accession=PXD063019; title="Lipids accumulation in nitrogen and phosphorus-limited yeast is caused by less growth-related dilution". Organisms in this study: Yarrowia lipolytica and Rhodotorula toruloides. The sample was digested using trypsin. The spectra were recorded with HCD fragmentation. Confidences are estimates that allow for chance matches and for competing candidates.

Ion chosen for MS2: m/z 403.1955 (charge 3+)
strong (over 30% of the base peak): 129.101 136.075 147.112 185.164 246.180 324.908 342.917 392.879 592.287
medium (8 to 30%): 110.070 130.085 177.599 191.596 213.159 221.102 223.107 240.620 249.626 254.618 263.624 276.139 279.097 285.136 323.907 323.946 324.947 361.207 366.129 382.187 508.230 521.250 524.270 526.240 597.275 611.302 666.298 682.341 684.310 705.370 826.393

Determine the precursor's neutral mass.
1206.565 Da, the result of (m/z minus 1.00728) times 3.

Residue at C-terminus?
K, that is, lysine.

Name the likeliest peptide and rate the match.
1. PFHGSASYDVK (near certain)

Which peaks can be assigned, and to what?
110.07: H immonium
129.10: y1-H2O
130.09: y1-NH3
136.08: Y immonium
147.11: y1
191.60: b3++
246.18: y2
254.62: b5-H2O++
263.62: b5++
279.10: int YD
285.14: int FH
361.21: y3
366.13: int SYD
382.19: b3
508.23: b5-H2O
524.27: y4
526.24: b5
597.28: b6
611.30: y5
666.30: b7-H2O
682.34: y6
684.31: b7
826.39: y8